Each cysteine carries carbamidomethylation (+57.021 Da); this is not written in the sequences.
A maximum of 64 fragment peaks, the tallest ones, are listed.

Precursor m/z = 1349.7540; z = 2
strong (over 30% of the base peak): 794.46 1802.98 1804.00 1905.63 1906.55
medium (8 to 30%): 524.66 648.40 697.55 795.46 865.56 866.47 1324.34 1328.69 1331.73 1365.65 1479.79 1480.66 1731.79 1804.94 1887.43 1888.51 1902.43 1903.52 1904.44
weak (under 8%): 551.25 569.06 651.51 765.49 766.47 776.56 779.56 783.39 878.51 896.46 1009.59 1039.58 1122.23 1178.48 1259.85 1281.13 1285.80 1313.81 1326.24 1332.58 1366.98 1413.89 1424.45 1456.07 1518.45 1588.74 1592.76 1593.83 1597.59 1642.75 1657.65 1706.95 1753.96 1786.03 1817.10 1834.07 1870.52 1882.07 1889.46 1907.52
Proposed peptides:
1. ELLQLSIVPILNTNDAVAPPPQIDK (confidence 0.90)
PTMs: none
Elemental formula: C122H204N30O38
Theoretical neutral mass: 2697.4953 Da
Mass error: -0.7 ppm
Bond coverage: 7 of 24
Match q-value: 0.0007
Order not fixed by the main ion series: E1-V8, P9-I10, T13-V17, P20-K25
Peak identities: 1802.98 [y17]; 1804.00 [y17 13C]; 794.46 [y7]; 795.46 [y7 13C]; 865.56 [y8]; 1479.79 [y14]; 1480.66 [y14 13C]; 1365.65 [y13]; 697.55 [y6]; 1706.95 [a16]; 779.56 [b7-H2O]; 1592.76 [y15]; 878.51 [b8-H2O]; 776.56 [y7-H2O]; 1817.10 [b17-NH3]; 1593.83 [y15 13C]; 896.46 [b8]; 1786.03 [y17-NH3]; 1834.07 [b17]

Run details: The sample is from Magallana gigas. The sample: material: gill mitochondria; extract: phosphoprotein-enriched mitochondrial proteins. The digest was prepared with trypsin. The fragment scans are low resolution (about ±0.5 m/z).